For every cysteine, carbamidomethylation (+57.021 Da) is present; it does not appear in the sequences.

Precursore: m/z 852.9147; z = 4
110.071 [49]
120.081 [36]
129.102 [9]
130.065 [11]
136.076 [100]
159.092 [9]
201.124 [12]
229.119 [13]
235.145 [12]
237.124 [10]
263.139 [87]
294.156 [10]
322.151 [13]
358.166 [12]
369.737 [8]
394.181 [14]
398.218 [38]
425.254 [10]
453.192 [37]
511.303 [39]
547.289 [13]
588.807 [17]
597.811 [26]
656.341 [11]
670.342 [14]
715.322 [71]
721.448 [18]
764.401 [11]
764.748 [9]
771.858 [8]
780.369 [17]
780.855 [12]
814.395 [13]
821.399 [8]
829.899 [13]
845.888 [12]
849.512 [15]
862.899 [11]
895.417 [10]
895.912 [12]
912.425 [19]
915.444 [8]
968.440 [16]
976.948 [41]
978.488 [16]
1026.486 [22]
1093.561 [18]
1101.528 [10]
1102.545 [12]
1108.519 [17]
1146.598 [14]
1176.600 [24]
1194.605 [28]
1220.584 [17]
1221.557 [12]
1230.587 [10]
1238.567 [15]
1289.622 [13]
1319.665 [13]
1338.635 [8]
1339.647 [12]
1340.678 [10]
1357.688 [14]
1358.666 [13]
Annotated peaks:
* 110.071 = Imm-H
* 120.081 = Imm-F
* 136.076 = Imm-Y
* 159.092 = Imm-W
* 201.124 = internal TV
* 229.119 = internal VE
* 263.139 = y2
* 322.151 = internal PSH
* 358.166 = y6²⁺
* 394.181 = y3
* 398.218 = b3
* 425.254 = b7²⁺
* 453.192 = internal HEW
* 511.303 = b4
* 547.289 = b9²⁺
* 588.807 = b10-H2O²⁺
* 597.811 = b10²⁺
* 670.342 = b11-H2O²⁺
* 715.322 = y6
* 721.448 = b6
* 814.395 = y7
* 849.512 = b7
* 862.899 = y14²⁺
* 912.425 = y15²⁺
* 915.444 = y8
* 976.948 = y16²⁺
* 1026.486 = y17²⁺
* 1093.561 = b9
* 1101.528 = y9
* 1176.600 = b10-H2O
* 1194.605 = b10
* 1289.622 = b21-NH3²⁺
* 1338.635 = b22-H2O²⁺
* 1339.647 = b11-H2O
* 1340.678 = b11-NH3
* 1357.688 = b11
Shortlist:
* IFHLPLQEDTYVEVDLEHEWTVPSHMPF - 0.99
Chemical formula: C159H226N36O46S
Precursor error: +3.6 ppm
Protein: Multifunctional protein CAD (Cad, B2RQC6)
Position in protein: 1739-1766
Measured neutral mass: 3407.630 Da
Residues the ladder does not order: I1-H3, P5-L6, E8-D9, D15-E19, P23-H25, P27-F28

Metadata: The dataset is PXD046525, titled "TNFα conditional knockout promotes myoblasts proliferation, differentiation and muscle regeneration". Sample organism: Mus musculus. The sample: material: primary myoblasts; genotype: floxed control (Tnf flox); time: 2 days differentiation; extract: cytoplasmic protein fraction. The peptides result from digestion with trypsin. Fragmentation: HCD; instrument: Orbitrap Exploris 480.